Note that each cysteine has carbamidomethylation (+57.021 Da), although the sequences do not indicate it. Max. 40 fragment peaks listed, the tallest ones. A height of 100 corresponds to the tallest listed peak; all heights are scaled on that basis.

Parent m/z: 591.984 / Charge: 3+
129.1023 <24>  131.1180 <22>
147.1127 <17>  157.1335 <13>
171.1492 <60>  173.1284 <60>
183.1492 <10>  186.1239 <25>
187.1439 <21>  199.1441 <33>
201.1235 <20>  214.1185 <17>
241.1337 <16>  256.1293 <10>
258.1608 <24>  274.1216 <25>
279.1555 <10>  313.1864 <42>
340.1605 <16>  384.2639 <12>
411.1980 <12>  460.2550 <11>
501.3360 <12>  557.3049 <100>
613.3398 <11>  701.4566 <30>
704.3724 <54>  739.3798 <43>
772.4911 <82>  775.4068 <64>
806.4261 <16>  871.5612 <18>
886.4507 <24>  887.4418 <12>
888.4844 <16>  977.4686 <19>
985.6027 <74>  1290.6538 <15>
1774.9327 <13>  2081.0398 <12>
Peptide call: LCPLPSAFIAFPNQAK 99%
Calculated mass: 1772.9284 Da; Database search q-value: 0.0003; Taxon: Nematostella vectensis; Measured neutral mass: 1772.930 Da
Peak annotations:
- y1-H2O, 129.1023
- y1, 147.1127
- y2-NH3, 201.1235
- int PSA, 256.1293
- b2, 274.1216
- y5++, 279.1555
- int PNQ, 340.1605
- int PNQA, 411.1980
- y4, 460.2550
- y5, 557.3049
- y6, 704.3724
- b7, 739.3798
- y7, 775.4068
- b8, 886.4507
- y8, 888.4844

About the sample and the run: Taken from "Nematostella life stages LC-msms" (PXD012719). The biological source of the sample is Nematostella vectensis. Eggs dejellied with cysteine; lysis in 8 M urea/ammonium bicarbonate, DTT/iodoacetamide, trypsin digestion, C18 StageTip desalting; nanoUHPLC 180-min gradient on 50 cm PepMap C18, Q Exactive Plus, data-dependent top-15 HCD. Peptides were generated by digestion with trypsin. Fragment m/z values are singly charged equivalents where a charge could be assigned, and as recorded otherwise.